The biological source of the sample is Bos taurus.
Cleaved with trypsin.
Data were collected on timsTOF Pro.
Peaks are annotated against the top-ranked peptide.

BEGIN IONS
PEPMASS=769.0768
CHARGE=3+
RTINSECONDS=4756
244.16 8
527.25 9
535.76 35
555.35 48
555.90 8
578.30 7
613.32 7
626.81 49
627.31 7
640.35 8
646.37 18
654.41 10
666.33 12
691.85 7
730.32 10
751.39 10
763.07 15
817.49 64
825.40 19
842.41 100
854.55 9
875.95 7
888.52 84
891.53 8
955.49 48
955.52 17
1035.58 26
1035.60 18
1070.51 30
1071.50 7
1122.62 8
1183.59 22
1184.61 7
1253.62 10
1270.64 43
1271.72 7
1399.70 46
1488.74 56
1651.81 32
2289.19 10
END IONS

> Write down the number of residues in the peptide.
21 residues in total.

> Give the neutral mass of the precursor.
Mass (neutral) 2304.209 Da, computed as (m/z − 1.00728) × 3.

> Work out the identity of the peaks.
  244.16 y2 +PK
  555.35 y5 +PLT
  654.41 y6 +V
  817.49 y7 +Y
  888.52 y8 +A
  1035.58 y9 +F
  1122.62 y10 +S
  842.41 b8
  955.49 b9 +L
  1070.51 b10 +D
  1183.59 b11 +L
  1270.64 b12 +S
  1488.74 b14 +FA
  1651.81 b15 +Y
  1253.62 b12-NH3
  1399.70 b13-H2O
  763.07 parent-H2O³⁺

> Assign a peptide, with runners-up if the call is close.
1. IPM(ox)GQDALLDLSFAYVPLTPK, probability 95%